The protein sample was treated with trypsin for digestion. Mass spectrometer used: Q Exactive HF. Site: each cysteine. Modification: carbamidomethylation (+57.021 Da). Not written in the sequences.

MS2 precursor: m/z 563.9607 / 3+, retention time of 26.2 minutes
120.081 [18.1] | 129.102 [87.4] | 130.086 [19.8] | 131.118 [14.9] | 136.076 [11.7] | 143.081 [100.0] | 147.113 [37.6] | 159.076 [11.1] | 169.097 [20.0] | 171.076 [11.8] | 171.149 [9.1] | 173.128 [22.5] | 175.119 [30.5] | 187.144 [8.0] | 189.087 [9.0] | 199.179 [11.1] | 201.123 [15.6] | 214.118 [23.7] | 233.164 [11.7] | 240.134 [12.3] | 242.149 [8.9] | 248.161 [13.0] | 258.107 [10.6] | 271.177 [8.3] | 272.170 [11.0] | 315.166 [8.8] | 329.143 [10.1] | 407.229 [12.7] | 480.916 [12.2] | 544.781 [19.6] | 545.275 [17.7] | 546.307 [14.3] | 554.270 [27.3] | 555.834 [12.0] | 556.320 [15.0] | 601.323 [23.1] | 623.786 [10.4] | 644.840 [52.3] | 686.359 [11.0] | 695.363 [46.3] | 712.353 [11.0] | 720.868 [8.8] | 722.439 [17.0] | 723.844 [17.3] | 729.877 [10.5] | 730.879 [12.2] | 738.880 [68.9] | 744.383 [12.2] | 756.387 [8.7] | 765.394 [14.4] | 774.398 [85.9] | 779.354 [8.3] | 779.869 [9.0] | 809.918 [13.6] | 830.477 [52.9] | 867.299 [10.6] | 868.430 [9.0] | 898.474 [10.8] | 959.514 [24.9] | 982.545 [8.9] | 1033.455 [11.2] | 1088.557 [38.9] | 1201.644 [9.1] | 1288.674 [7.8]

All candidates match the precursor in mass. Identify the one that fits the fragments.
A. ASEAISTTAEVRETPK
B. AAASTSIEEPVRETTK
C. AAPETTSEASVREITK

AAASTSIEEPVRETTK (B). b and y ions matched in the spectrum: 4 for A, 16 for B and 6 for C.

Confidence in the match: 0.99
Ion assignments:
| m/z | ion |
|---|---|
| 143.081 | b2 |
| 129.102 | y1-H2O |
| 774.398 | y14(2+) |
| 738.880 | y13(2+) |
| 830.477 | y7 |
| 644.840 | y11(2+) |
| 695.363 | y12(2+) |
| 1088.557 | y9 |
| 147.113 | y1 |
| 959.514 | y8 |
| 214.118 | b3 |
| 601.323 | y10(2+) |
| 173.128 | int(SI-CO) |
| 130.086 | y1-NH3 |
| 544.781 | y9(2+) |
| 201.123 | int(SI) |
| 765.394 | y14-H2O(2+) |
| 809.918 | y15(2+) |
| 248.161 | y2 |
| 407.229 | y7-NH3(2+) |
| 171.076 | int(ST-H2O) |
| 159.076 | int(AS) |
| 686.359 | y12-H2O(2+) |
| 729.877 | y13-H2O(2+) |
| 1201.644 | y10 |
| 189.087 | int(ST) |
| 1288.674 | y11 |